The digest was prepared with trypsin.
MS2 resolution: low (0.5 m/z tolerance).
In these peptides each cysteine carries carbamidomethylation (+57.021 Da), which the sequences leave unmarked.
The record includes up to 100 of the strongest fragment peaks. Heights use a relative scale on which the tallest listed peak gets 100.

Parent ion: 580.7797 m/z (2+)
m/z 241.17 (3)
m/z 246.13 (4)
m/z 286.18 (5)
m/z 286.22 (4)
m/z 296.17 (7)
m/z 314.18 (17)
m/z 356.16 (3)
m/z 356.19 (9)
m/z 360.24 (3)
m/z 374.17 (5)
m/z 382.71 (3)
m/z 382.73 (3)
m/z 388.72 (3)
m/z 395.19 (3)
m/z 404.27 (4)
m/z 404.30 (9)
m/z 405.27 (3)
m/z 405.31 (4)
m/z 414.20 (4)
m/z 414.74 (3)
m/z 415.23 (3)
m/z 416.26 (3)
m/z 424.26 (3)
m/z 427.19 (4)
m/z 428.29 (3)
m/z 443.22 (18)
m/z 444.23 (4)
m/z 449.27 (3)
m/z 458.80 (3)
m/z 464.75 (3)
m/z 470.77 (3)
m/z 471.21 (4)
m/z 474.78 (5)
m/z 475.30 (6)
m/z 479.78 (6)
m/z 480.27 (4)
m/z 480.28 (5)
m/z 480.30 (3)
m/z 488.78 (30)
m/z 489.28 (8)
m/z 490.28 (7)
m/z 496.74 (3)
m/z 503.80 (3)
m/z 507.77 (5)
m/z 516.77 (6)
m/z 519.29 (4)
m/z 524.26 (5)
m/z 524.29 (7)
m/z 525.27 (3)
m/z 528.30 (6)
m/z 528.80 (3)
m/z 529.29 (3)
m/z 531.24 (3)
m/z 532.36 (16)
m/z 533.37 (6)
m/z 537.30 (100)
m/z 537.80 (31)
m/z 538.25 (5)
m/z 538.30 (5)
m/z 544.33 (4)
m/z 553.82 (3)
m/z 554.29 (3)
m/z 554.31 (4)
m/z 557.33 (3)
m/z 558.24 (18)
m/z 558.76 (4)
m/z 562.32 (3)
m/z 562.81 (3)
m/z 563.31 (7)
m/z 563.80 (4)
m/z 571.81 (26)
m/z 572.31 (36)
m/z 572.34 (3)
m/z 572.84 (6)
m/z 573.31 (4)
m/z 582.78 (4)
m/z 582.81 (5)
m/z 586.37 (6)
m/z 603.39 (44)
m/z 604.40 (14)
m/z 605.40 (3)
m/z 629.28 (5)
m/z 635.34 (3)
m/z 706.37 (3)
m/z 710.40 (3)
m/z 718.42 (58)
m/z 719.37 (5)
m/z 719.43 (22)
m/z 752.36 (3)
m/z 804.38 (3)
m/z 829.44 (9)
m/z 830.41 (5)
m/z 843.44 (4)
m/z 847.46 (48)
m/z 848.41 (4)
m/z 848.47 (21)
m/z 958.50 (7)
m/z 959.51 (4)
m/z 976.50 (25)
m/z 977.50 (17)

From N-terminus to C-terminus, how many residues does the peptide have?
Residue count: 10.

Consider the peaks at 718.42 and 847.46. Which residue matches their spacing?
They sit 129.04 apart, and that matches glutamate (E) (residue mass 129.04).

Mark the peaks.
* 537.30 = y9++
* 718.42 = y6
* 847.46 = y7
* 603.39 = y5
* 488.78 = y8++
* 571.81 = parent-H2O++
* 976.50 = y8
* 443.22 = b4
* 558.24 = b5
* 314.18 = b3
* 977.50 = y8 isotope
* 532.36 = y4
* 604.40 = y5 isotope
* 404.30 = y3
* 829.44 = y7-H2O
* 958.50 = y8-H2O
* 296.17 = b3-H2O
* 586.37 = y5-NH3
* 533.37 = y4 isotope
* 629.28 = b6
* 719.37 = y6 isotope
* 444.23 = b4 isotope
* 848.41 = y7 isotope
* 405.27 = y3 isotope

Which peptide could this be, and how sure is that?
SPEEDAQTRK
Probability correct: 99%

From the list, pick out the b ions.
b3, b4, b5 and b6.

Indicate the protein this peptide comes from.
Mitochondrial outer membrane protein OM45 (OM45, P16547), residues 94 to 103.

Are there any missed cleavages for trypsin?
Yes; the enzyme missed 1, after R9.

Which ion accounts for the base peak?
The ion y9++ accounts for m/z 537.30: the last 9 residues (PEEDAQTRK), charge 2+.